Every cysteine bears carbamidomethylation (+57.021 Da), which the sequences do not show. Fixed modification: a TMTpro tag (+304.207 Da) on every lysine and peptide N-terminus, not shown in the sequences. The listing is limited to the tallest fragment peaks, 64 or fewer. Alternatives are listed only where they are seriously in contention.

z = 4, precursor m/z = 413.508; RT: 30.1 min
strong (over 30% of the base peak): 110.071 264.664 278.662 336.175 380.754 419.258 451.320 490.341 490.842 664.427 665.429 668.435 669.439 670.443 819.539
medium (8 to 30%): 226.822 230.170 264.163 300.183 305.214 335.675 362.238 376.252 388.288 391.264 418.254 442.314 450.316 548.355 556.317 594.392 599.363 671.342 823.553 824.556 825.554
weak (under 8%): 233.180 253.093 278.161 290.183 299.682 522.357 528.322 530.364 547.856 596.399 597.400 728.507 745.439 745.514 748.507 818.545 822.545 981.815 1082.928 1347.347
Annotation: {"imm. H": 110.071, "b3²⁺": 278.662, "intact tag": 305.214, "b4²⁺": 336.175, "b1": 362.238, "a2": 391.264, "b2": 419.258, "y2²⁺": 442.314, "y1": 451.320, "y3²⁺": 490.842, "a3": 528.322, "y4²⁺": 548.355, "b3": 556.317, "b4": 671.342}
Candidate: GGHDPKK [almost certain]
Mods: only the fixed ones
Elemental formula: C55[13C]21H126N14[15N]6O19
Explained intensity: 38%
Bonds covered: 6 of 6

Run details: Proteolysis: trypsin. MS used: Orbitrap Fusion Lumos.